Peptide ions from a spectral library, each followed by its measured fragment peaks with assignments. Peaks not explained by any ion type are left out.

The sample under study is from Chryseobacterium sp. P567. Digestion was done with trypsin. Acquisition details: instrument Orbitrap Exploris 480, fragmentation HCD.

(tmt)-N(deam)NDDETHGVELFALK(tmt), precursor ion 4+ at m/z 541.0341
[
- 110.071 (262) imm. H;
- 120.080 (1000) imm. F;
- 157.097 (27) internal GV;
- 157.133 (71) internal AL-CO;
- 185.128 (23) internal AL;
- 191.118 (31) internal FA-CO;
- 195.088 (25) internal HG;
- 219.113 (19) internal FA;
- 230.170 (159) whole tag;
- 245.183 (63) y2++;
- 294.156 (15) internal HGV;
- 345.197 (105) b1;
- 376.275 (897) y1;
- 423.200 (20) internal HGVE;
- 489.359 (560) y2;
- 519.720 (30) b7-H2O++;
- 528.724 (168) b7++;
- 548.231 (26) b8-H2O++;
- 557.235 (575) b8++;
- 560.396 (299) y3;
- 574.267 (45) b3;
- 597.766 (22) b9-H2O++;
- 606.769 (278) b9++;
- 662.285 (31) b10-H2O++;
- 662.787 (37) b10-H2O++ 13C;
- 671.290 (921) b10++;
- 689.293 (64) b4;
- 707.465 (29) y4;
- 727.832 (257) b11++;
- 801.367 (40) b12++;
- 818.333 (90) b5;
- 891.387 (23) a6;
- 901.372 (55) b6-H2O;
- 919.381 (133) b6;
- 1056.442 (27) b7
]
Conf.: almost certain

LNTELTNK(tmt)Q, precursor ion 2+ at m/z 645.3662
[
- 147.076 (68) y1;
- 188.103 (35) internal NT-CO;
- 197.128 (26) internal LT-H2O;
- 198.087 (73) internal NT-H2O;
- 200.139 (61) a2;
- 203.102 (82) internal TE-CO;
- 211.108 (121) b2-NH3;
- 213.087 (50) internal TE-H2O;
- 215.139 (60) internal LT;
- 216.098 (187) internal NT;
- 228.134 (410) b2;
- 230.170 (283) whole tag;
- 231.097 (214) internal TE;
- 311.171 (141) b3-H2O;
- 312.155 (32) b3-NH3;
- 326.171 (60) internal TEL-H2O;
- 327.130 (91) internal NTE-H2O;
- 329.182 (159) b3;
- 344.181 (58) internal TEL;
- 345.140 (86) internal NTE;
- 430.228 (25) a4;
- 440.213 (97) b4-H2O;
- 441.195 (48) b4-NH3;
- 458.224 (80) b4;
- 472.308 (78) internal NK(tmt);
- 504.334 (332) y2;
- 553.297 (25) b5-H2O;
- 573.355 (113) internal TNK(tmt);
- 601.350 (57) y3-NH3;
- 618.376 (509) y3;
- 686.440 (83) internal LTNK(tmt);
- 701.412 (43) y4-H2O;
- 702.399 (80) y4-NH3;
- 719.424 (1000) y4;
- 814.498 (46) y5-H2O;
- 815.481 (104) y5-NH3;
- 832.507 (560) y5;
- 943.537 (64) y6-H2O;
- 961.549 (214) y6;
- 1062.597 (205) y7
]
Conf.: almost certain